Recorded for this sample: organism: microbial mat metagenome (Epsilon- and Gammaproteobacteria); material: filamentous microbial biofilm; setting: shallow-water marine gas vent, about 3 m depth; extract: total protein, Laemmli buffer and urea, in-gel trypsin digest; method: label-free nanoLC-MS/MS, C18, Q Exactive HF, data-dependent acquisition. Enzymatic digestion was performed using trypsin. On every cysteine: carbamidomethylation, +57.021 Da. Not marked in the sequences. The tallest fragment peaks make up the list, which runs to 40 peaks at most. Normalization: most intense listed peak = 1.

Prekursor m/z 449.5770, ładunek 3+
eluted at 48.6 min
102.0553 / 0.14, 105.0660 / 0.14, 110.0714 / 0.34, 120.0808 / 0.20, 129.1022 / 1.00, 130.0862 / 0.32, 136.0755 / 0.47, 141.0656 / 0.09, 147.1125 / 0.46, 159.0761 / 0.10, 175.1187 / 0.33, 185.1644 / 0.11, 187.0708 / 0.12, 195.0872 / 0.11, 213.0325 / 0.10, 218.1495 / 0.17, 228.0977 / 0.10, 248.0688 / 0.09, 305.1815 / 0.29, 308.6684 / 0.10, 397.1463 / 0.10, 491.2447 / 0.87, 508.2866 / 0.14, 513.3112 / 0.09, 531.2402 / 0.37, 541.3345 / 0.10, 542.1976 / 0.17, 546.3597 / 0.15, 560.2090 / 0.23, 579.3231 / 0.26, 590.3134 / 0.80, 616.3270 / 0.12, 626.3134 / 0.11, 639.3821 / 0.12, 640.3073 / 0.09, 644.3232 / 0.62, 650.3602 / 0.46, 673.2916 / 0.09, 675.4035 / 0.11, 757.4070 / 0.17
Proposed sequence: TDKGEILVGESAK [99%]
Theoretical neutral mass: 1345.7089 Da; Precursor mass error: +0.2 ppm; Cleavage: one end was not made by the enzyme
Peak assignments: 147.1125 y1+ | 218.1495 y2+ | 305.1815 y3+ | 491.2447 y5+ | 590.3134 y6+ | 531.2402 b5+ | 644.3232 b6+ | 757.4070 b7+ | 129.1022 y1-H2O+ | 130.0862 y1-NH3+ | 626.3134 b6-H2O+ | 616.3270 a6+ | 141.0656 SA-H2O internal | 159.0761 SA internal | 187.0708 GE internal | 102.0553 E immonium